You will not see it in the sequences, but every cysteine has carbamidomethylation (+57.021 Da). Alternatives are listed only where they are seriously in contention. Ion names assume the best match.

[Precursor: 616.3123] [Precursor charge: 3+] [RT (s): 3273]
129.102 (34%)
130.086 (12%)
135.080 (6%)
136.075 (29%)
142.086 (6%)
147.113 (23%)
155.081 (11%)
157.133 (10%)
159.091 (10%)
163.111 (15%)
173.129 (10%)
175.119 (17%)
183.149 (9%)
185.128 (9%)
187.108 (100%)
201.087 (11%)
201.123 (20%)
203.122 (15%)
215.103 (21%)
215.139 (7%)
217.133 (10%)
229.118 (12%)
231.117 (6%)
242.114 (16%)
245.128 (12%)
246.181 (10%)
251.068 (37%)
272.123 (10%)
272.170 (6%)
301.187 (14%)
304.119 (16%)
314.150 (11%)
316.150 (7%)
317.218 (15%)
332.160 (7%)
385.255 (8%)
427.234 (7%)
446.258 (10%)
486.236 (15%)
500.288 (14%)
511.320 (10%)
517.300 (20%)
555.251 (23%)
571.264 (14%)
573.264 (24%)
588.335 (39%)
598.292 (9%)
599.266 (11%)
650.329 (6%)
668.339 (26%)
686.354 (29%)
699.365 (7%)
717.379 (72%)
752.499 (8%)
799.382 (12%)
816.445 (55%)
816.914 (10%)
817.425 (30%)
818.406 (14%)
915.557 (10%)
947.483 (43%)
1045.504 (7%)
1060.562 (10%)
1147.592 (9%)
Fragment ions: 129.102 y1-H2O | 130.086 y1-NH3 | 147.113 y1 | 155.081 PG internal | 173.129 SI-CO internal | 187.108 a2 | 201.087 EA internal | 201.123 SI internal | 203.122 MV-CO internal | 215.103 b2 | 217.133 PF-CO internal | 229.118 VE internal | 231.117 MV internal | 242.114 PGS internal | 245.128 PF internal | 246.181 y2 | 272.123 EAA internal | 314.150 SPF-H2O internal | 317.218 y3 | 332.160 SPF internal | 446.258 y4 | 486.236 PGSPF internal | 517.300 y5 | 573.264 PGSPFS internal | 588.335 y6 | 699.365 y7-H2O | 717.379 y7 | 816.445 y8 | 816.914 y16++ | 947.483 y9 | 1060.562 y10 | 1147.592 y11
Putative peptide: DVPGSPFSIMVEAAEAVK
Conf.: confident
Elemental formula: C82H131N19O27S
Calculated monoisotopic mass: 1845.9183 Da
Precursor mass error: -1.7 ppm
Intensity explained: 61%
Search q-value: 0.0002

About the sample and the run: The sample material stems from Pocillopora acuta. Recorded for this sample: material: whole larvae (pool of 10); time: stage 4 settler. Protease for the digest: trypsin. MS instrument: Q Exactive HF | fragmentation: HCD.